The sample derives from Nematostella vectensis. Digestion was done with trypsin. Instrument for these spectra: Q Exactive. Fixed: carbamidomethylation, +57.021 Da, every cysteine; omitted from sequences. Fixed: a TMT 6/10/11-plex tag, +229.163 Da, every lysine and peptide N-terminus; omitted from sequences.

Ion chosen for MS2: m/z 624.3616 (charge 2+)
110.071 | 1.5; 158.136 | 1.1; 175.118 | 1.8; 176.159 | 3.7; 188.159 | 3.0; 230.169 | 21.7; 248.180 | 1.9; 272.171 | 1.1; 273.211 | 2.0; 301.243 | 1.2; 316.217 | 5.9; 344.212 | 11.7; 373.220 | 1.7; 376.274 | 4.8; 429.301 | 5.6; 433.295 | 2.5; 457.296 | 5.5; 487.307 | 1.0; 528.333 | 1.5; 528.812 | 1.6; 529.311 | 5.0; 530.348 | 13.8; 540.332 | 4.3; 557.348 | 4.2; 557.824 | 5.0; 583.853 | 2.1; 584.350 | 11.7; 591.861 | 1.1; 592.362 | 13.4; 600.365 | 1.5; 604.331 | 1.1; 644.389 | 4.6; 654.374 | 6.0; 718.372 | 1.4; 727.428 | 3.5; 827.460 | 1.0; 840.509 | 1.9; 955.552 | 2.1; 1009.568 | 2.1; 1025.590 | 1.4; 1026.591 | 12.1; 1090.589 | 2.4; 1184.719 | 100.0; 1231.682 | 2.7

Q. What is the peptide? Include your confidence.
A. NLM[+15.9949]NPGK (confident, 99%)

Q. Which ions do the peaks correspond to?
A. {"y1 +K": 376.274, "y2 +G": 433.295, "y3 +P": 530.348, "y4 +N": 644.389, "b1 +N": 344.212, "b2 +L": 457.296, "b3 +M[+15.9949]": 604.331, "b4 +N": 718.372, "y5-CH4SO": 727.428, "y6-CH4SO": 840.509, "b3-CH4SO": 540.332, "b4-CH4SO": 654.374, "a1": 316.217, "a2": 429.301, "precursor-CH4SO++": 592.362, "tag ion": 230.169}

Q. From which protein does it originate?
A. Probable D-lactate dehydrogenase, mitochondrial (NEMVEDRAFT_v1g173328, A7SQV7), residues 484 to 490.

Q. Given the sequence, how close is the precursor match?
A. m/z calculated: 624.3627. Resulting error: -1.8 ppm.

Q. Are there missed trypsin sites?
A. None were missed.

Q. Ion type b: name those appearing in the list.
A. b1, b2, b3 and b4.